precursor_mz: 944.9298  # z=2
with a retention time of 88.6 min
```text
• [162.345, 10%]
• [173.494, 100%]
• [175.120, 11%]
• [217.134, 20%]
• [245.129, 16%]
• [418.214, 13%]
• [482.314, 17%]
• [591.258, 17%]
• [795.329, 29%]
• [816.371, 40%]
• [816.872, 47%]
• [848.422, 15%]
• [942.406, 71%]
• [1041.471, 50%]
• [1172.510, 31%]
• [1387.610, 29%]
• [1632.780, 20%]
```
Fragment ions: y1 +R (175.120), y3 +EN (418.214), y6 +FDD (795.329), y7 +F (942.406), y8 +V (1041.471), y9 +M (1172.510), y11 +SQ (1387.610), y13++ +PF (816.371), int PF-CO (217.134), int PF (245.129), y13++ M+1 (816.872)
Shortlist:
- TGVPFSQMVFFDDENR [0.90]
PTMs: none | Elemental formula: C84H121N21O27S | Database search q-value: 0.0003 | Species: Mus musculus | Measured neutral mass: 1887.845 Da

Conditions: Sampled organism(s): Mus musculus. The sample: material: CD4+ T cells. Peptides were produced with trypsin as the protease. MS instrument: Orbitrap Fusion.